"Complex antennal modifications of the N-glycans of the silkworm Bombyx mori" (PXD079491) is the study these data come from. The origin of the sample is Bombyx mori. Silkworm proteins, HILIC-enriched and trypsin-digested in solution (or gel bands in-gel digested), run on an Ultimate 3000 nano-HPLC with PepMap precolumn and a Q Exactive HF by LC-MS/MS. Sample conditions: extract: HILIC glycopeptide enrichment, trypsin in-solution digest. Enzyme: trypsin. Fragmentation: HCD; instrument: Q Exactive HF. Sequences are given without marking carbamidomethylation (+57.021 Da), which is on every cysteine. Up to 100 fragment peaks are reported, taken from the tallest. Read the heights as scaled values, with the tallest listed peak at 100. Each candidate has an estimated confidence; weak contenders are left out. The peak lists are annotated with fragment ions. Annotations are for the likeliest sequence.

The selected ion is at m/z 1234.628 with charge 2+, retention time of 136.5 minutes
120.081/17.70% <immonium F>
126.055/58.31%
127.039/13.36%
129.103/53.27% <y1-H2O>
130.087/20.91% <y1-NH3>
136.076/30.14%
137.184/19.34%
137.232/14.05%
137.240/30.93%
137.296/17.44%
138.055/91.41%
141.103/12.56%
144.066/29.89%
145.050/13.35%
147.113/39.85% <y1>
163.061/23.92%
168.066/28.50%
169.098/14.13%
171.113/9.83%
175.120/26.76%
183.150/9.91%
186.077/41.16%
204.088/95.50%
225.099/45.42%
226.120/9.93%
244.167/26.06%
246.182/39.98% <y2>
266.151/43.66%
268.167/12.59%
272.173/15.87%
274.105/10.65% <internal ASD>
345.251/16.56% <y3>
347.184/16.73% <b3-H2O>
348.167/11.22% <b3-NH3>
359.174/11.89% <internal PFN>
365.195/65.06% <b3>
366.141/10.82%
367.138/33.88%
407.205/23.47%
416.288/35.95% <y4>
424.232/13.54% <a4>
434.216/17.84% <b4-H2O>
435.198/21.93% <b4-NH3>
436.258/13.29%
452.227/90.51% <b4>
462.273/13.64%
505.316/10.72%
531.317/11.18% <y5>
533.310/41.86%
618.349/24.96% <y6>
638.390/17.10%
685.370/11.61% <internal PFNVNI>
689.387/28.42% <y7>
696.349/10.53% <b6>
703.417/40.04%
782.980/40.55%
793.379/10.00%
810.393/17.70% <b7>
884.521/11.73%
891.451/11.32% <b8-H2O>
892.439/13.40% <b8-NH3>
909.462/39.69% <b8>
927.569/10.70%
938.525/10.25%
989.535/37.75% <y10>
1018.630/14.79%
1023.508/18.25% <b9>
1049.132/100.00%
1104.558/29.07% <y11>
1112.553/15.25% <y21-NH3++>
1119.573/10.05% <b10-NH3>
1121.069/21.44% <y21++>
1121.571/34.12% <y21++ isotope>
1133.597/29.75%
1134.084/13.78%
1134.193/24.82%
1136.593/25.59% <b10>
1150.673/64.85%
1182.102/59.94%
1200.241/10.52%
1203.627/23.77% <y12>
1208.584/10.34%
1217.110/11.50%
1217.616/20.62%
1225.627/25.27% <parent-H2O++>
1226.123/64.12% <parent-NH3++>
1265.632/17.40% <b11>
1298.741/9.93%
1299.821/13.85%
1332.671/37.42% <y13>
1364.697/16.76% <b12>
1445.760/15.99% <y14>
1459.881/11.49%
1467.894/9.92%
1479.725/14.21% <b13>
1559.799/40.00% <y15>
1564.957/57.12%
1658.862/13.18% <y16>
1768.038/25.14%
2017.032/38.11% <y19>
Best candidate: LNHSPFNVNIEVDSNVASDAVVK (very strong, 99%)
Intensity explained: 43% | Bonds covered: 18 of 22 | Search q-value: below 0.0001